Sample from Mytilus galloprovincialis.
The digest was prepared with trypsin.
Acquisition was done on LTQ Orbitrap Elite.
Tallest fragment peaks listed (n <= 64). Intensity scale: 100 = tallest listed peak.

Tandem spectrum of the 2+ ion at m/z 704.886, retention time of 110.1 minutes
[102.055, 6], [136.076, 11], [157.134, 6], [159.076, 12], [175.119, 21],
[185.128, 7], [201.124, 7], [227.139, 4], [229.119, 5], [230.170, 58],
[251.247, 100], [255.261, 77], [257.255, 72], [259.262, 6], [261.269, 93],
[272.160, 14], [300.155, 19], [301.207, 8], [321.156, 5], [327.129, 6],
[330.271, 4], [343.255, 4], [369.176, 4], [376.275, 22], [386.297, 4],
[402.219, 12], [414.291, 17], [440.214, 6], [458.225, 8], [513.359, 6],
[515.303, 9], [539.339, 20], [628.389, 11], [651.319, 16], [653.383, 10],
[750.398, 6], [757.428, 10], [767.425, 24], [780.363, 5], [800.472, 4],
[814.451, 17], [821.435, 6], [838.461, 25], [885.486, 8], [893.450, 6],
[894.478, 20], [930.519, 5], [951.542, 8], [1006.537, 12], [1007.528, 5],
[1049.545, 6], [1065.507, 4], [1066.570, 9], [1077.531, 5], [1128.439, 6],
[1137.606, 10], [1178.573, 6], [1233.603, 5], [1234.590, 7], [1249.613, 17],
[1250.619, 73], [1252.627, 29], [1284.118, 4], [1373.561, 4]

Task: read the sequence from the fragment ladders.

The precursor ion (m/z 704.886, charge 2+) has a neutral mass of 1407.757 Da.

Reading from the C-terminal end, the y series starts at water plus a proton (19.018):
y1 376.275: +357.257 = K(+229.16)
y2 539.339: +163.064 = Y
y3 653.383: +114.044 = N
y4 767.425: +114.042 = N
y5 838.461: +71.036 = A
y6 951.542: +113.081 = L/I
y7 1066.570: +115.028 = D
y8 1137.606: +71.036 = A
From the last y ion up to MH+: 271.16 = an open gap

b fragments, read from the N-terminus, starting with one proton (1.007):
b2 159.076: +158.069 = possibly A + S, or G + T
b3 272.160: +113.084 = L/I
b 458.225: +186.065 = possibly W, or A + D, or E + G

These singly charged ions give only part of the sequence: [158.069 Da]LADLANNYK[+229.1629]. Read L as L or I.

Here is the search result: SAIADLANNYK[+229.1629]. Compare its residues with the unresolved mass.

- SA: calculated 158.069, observed 158.069
Its calculated mass is 1407.756 Da, and the precursor gives 1407.757.

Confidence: near certain
Explained peaks: immonium Y 136.076, b2 159.076, cleaved tag 230.170, b3 272.160, y1 376.275, b5-H2O 440.214, b5 458.225, y2 539.339, y3 653.383, y4-NH3 750.398, y4 767.425, y5-NH3 821.435, y5 838.461, y6 951.542, y7-NH3 1049.545, y7 1066.570, y8 1137.606